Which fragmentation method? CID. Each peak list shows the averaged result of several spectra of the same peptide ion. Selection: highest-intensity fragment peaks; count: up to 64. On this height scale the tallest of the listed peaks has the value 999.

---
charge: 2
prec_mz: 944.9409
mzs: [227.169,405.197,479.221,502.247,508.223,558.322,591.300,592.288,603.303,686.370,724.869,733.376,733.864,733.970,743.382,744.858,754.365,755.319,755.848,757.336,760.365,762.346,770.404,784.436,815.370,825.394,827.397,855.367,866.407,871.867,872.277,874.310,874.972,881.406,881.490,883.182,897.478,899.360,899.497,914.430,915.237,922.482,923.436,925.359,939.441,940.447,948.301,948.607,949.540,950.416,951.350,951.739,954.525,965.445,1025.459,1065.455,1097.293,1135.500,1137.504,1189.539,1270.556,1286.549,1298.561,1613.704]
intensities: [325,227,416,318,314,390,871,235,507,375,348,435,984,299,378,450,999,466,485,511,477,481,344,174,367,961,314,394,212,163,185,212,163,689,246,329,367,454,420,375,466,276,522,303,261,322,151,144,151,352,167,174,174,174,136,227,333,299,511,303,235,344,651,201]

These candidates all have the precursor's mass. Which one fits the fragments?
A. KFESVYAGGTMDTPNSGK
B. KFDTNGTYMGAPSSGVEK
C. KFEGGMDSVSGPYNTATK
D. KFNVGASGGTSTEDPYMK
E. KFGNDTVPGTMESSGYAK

The answer is KFESVYAGGTMDTPNSGK, option A.

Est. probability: 0.99
Labelled peaks: 754.365 b6, 825.394 b7, 591.300 b5, 1298.561 y13, 603.303 y6, 950.416 y9, 1286.549 b12, 502.247 y5, 1135.500 y12, 939.441 b9, 405.197 y4, 1613.704 y16, 871.867 b17(2+)